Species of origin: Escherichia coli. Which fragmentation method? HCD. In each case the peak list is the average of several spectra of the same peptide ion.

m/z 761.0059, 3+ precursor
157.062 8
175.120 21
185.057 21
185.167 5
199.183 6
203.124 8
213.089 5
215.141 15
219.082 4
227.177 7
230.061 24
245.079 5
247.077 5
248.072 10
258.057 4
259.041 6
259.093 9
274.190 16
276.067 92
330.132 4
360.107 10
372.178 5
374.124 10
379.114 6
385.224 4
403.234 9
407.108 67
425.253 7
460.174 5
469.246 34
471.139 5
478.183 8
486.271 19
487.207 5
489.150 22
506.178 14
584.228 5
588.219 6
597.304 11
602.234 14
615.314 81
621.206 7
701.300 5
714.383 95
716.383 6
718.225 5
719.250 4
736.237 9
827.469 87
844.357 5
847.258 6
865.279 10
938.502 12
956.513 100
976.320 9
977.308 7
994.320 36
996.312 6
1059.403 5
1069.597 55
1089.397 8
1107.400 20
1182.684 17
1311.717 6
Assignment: C[Carbamidomethyl]DMVDDEELLELVEM[Carbamidomethyl]EVR
Match probability: 0.80
Other possibilities: C[Carbamidomethyl]DMVDDEELLELVE[Carbamidomethyl]MEVR, probability 0.10; C[Carbamidomethyl]DMVDDEELLE[Carbamidomethyl]LVEMEVR, probability 0.05
What each peak is for the leading candidate: 175.120 y1+ | 274.190 y2+ | 403.234 y3+ | 276.067 b2+ | 407.108 b3+ | 506.178 b4+ | 621.206 b5+ | 736.237 b6+ | 865.279 b7+ | 994.320 b8+ | 1107.400 b9+ | 385.224 y3-H2O+ | 258.057 b2-H2O+ | 718.225 b6-H2O+ | 976.320 b8-H2O+ | 1089.397 b9-H2O+ | 248.072 a2+ | 379.114 a3+ | 478.183 a4+ | 330.132 int. VDD | 360.107 int. DDE | 372.178 int. EEL | 374.124 int. DEE | 487.207 int. DEEL | 489.150 int. DDEE | 977.308 b8-H2O+ isotope